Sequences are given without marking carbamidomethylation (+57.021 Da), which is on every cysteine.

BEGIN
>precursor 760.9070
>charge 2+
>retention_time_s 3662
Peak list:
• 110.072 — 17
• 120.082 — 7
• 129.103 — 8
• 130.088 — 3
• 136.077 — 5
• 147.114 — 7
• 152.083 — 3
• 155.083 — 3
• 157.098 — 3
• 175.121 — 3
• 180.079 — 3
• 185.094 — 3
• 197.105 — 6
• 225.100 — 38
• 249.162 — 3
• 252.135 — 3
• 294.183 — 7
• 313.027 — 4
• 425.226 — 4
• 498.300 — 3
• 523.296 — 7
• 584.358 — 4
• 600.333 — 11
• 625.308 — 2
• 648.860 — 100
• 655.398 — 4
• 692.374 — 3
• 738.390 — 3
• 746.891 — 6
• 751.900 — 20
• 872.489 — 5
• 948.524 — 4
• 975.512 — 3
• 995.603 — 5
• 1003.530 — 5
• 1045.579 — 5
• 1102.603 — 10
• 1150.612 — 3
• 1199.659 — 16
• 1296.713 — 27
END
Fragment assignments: y1 +K = 147.114, y2 +F = 294.183, y3 +M = 425.226, y5 +AE = 625.308, y6 +L = 738.390, y8 +PI = 948.524, y9 +P = 1045.579, y9++ = 523.296, y10 +G = 1102.603, y11 +P = 1199.659, y11++ = 600.333, y12 +P = 1296.713, y12++ = 648.860, y13++ +S = 692.374, b2 +HS = 225.100, y1-H2O = 129.103, y1-NH3 = 130.088, a2 = 197.105, p-H2O++ = 751.900, int PG = 155.083, int SP-CO = 157.098, int SP = 185.094, int PPG = 252.135, immonium H = 110.072, immonium F = 120.082
Best match: HSPPGPPILAEMFK [firm, 99%]
Monoisotopic mass: 1519.7857 Da | Error: +9.0 ppm | Bonds covered: 11 of 13 | Source protein: Obscurin-like protein 1 (OBSL1, O75147) | Protein positions: 515-528 | Protein's organism: Homo sapiens | Measured neutral mass: 1519.799 Da | Order not shown by the fragments: P7-I8, A10-E11

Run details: Organism(s): Homo sapiens. Proteins were digested with trypsin. Fragmented by HCD.